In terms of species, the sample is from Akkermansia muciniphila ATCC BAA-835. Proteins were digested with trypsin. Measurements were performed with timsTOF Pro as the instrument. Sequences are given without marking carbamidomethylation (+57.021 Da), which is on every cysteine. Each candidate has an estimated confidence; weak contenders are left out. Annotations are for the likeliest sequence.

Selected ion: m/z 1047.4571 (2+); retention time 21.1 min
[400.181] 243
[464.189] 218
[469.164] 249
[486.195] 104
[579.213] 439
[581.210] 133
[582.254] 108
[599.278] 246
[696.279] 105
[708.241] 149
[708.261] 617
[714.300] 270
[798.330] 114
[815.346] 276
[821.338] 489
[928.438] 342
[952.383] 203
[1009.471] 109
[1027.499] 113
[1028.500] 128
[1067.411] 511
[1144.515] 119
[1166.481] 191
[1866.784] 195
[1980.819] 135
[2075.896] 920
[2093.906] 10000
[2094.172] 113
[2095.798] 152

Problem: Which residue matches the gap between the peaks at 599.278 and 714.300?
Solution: The residue mass of aspartate (D) is 115.027, which matches the gap of 115.022.

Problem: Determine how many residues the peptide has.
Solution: Its length is 18 residues.

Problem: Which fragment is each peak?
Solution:
| m/z | ion |
|---|---|
| 400.181 | b4 |
| 464.189 | y3 |
| 579.213 | y4 |
| 582.254 | b6-NH3 |
| 599.278 | b6 |
| 708.261 | y5 |
| 714.300 | b7 |
| 798.330 | b8-NH3 |
| 815.346 | b8 |
| 821.338 | y6 |
| 928.438 | b9 |
| 952.383 | y7 |
| 1027.499 | b10 |
| 1028.500 | b10 iso1 |
| 1067.411 | y8 |
| 1166.481 | y9 |
| 1866.784 | y16 |
| 1980.819 | y17 |
| 2093.906 | prec |

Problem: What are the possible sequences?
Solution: {"LNGDAQDTIVDMLEN(deam)CER": "confident, 99%"}

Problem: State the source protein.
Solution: Uncharacterized protein (Amuc_1213, B2URF3), residues 91 to 108.